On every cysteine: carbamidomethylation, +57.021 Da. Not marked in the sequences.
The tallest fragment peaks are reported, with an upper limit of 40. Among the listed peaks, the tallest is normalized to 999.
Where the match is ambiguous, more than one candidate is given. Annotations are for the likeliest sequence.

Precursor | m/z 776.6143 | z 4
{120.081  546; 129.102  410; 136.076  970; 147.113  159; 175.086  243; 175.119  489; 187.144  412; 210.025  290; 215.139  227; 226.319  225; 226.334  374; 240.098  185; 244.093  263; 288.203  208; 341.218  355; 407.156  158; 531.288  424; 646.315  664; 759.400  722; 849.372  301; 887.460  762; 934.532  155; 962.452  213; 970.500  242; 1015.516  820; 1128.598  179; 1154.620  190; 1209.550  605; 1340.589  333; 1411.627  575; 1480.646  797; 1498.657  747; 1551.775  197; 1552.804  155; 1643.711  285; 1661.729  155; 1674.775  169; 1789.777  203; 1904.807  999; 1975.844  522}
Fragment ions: 1904.81 [b16] | 136.08 [imm(Y)] | 1015.52 [y8] | 1480.65 [b13-H2O] | 887.46 [y7] | 1498.66 [b13] | 759.40 [y6] | 646.32 [y5] | 1209.55 [b10] | 1411.63 [b12] | 1975.84 [b17] | 175.12 [y1] | 531.29 [y4] | 1340.59 [b11] | 1643.71 [b14-H2O] | 244.09 [internal QD] | 288.20 [y2] | 1789.78 [b15] | 1128.60 [y9] | 407.16 [internal YQD] | 1661.73 [b14]
Top hit: SELEDRHQVDMASYQDAIQQLDNELR
Reliability: confident, 99%
Mods: none; Share of listed intensity explained: 68%; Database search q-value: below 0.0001; Measured neutral mass: 3102.428 Da; Residues whose order the peaks leave open: S1-D10, N23-E24

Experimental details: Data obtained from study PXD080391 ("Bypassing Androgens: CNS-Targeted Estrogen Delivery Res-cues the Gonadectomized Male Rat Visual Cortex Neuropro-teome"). The biological material was derived from Rattus norvegicus. The study asks how androgen deprivation by orchiectomy changes the visual cortex proteome of male Brown Norway rats. It also tests whether brain-targeted estradiol delivery from DHED prodrug eye drops reverses these changes. The discovery comparison is intact (naive) versus orchiectomized rats, n=5 each; a second set compares orchiectomized rats given DHED or vehicle eye drops for 21 days. The sample: strain: Brown Norway; material: visual cortex. Proteins were cut into peptides with trypsin. Tandem mass spectra were obtained on Orbitrap Exploris 480.